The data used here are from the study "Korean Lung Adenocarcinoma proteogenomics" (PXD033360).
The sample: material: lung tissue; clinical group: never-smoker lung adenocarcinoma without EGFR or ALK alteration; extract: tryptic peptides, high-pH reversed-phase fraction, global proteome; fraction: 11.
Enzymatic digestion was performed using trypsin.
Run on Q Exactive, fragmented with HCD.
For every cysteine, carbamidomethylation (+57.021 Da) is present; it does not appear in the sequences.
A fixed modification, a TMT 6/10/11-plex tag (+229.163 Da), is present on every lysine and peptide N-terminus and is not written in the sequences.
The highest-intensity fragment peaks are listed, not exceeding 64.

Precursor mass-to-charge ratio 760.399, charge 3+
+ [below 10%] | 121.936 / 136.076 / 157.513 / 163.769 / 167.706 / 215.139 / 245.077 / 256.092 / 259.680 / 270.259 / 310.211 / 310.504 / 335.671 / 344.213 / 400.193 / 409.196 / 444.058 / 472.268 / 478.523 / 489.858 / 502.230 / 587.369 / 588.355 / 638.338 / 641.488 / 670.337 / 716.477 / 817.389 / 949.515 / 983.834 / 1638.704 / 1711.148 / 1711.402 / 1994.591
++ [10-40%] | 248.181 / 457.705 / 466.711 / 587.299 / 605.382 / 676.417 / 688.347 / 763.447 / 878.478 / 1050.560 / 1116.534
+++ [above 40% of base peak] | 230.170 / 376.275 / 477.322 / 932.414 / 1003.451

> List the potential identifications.
NQDTEDALLTADSAQTK 99%

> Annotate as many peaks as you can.
215.139 -> internal-LT, 230.170 -> whole tag, 245.077 -> internal-ED, 344.213 -> b1, 376.275 -> y1, 472.268 -> b2, 477.322 -> y2, 587.299 -> b3, 587.369 -> y3-H2O, 588.355 -> y3-NH3, 605.382 -> y3, 670.337 -> b4-H2O, 676.417 -> y4, 688.347 -> b4, 763.447 -> y5, 817.389 -> b5, 878.478 -> y6, 932.414 -> b6, 949.515 -> y7, 1003.451 -> b7, 1050.560 -> y8, 1116.534 -> b8

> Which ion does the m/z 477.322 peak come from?
m/z 477.322 corresponds to y2, i.e. the last 2 residues (TK), charge 1+.

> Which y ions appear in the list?
y1, y2, y3, y4, y5, y6, y7 and y8.

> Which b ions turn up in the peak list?
b1, b2, b3, b4, b5, b6, b7 and b8.

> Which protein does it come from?
Zinc finger protein 217 (ZNF217, O75362), residues 539 to 555.